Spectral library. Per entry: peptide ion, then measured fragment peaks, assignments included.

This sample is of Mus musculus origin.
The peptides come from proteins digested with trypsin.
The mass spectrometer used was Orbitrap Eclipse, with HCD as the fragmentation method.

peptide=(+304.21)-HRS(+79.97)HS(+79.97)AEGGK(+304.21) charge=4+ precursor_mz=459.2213
110.071 126 imm H
169.061 45
175.119 95
179.092 39
181.574 56
181.581 143
194.647 92
207.643 77
226.163 345 y1++
230.170 116
233.180 49
248.194 42
254.674 192 y2++
259.491 256
265.495 58
268.823 77
277.192 64
278.680 39
282.498 86
291.830 766
292.150 58
297.834 109
299.690 88 b2++
300.502 44
305.214 470 whole tag
306.177 999
308.204 93
312.181 163
315.509 166
324.489 291
334.201 149 b3-H3PO4++
338.836 289
348.168 64
349.192 85
358.523 122
375.885 40
377.530 95
381.851 61
383.534 41
388.288 149
388.733 164
402.731 235 b4-H3PO4++
405.982 42
411.736 41
414.278 56 a1+
428.729 38
437.241 334
442.273 89 b1+
446.247 103
451.319 572 y1+
472.760 183
481.765 78
486.230 128 b5-H3PO4++
508.341 373 y2+
521.747 47 b6-H3PO4++
523.283 91
532.289 52
537.281 83
546.286 40
565.362 541 y3+
565.791 55
667.354 39
676.394 157 y4-H2O+
694.405 72 y4+
Est. probability: 0.99

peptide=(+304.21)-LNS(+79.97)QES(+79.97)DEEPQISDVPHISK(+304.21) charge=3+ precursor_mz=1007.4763
110.071 132 imm H
115.087 85
166.061 85
175.119 48
181.576 173
198.123 50 internal PQ-CO
207.124 134 internal PH-CO
223.155 69 internal HI-CO
226.118 412 internal PQ
230.170 178
232.177 53
233.180 90
235.119 576 internal PH
248.194 62
251.150 70 internal HI
305.214 273 whole tag
322.241 92
339.202 120 internal PQI
348.203 75 internal PHI
388.288 114
390.303 88 a1+
394.751 178 y4++
418.298 296 b1+
443.277 366 y5++
451.320 456 y1+
521.759 59
523.252 69
532.341 232 b2+
538.352 959 y2+
541.261 199 internal PQISD
586.280 60
601.362 160 b3-H3PO4+
612.333 50
640.330 50 internal PQISDV
650.801 49
651.435 625 y3+
725.410 55
729.421 175 b4-H3PO4+
762.938 79 y11++
763.439 102 y11++ 13C
788.494 216 y4+
844.813 69
858.462 85 b5-H3PO4+
885.546 999 y5+
927.483 59
942.492 151
956.439 57 b5+
984.615 80 y6+
1042.511 130
1060.518 51
1140.484 70 b7-H3PO4+
1171.555 87
1186.671 162 y8+
1269.528 57 b8-H3PO4+
1272.604 56
1283.584 55
1299.753 52 y9+
1300.595 341
1318.604 81
1381.553 61
1398.571 298 b9-H3PO4+
1496.546 49 b9+
1497.545 52 b9+ 13C
1524.865 65 y11+
Est. probability: 0.99

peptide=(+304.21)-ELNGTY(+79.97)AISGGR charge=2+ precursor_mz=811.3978
110.071 149
136.062 128
158.092 68 y1-NH3+
175.119 162 y1+
181.578 385
216.042 101 imm Y(ph)
230.170 321
232.176 84
233.180 193
248.193 107
289.162 121 y3+
303.198 106
305.214 323 whole tag
306.048 87
319.193 127
322.240 150
323.224 98
359.167 72 y4-NH3+
376.193 214 y4+
388.288 88
406.262 132 a1+
409.219 82
434.256 342 b1+
451.319 315
468.277 103
489.278 65 y5+
504.244 151
505.247 257
506.260 111
522.739 76
547.340 127 b2+
567.346 79
661.383 139 b3+
682.371 81
702.400 77
713.445 94
762.409 202 parent-H3PO4++
771.414 999
801.442 71 b5-H2O+
802.392 147 parent-H2O++
819.452 90 b5+
961.412 200 y9+
1062.482 68 b6+
1075.454 151 y10+
1108.574 103
1133.516 142 b7+
1188.539 213 y11+
1362.674 179
1363.674 198
1365.681 76
1366.685 149
1368.693 213
1380.685 306
1383.697 87
1384.698 210
1386.705 356
1443.631 194
1446.643 74
1447.650 104
1448.653 133
1460.651 400
1463.663 145
1464.664 192
1466.671 388
Est. probability: 0.99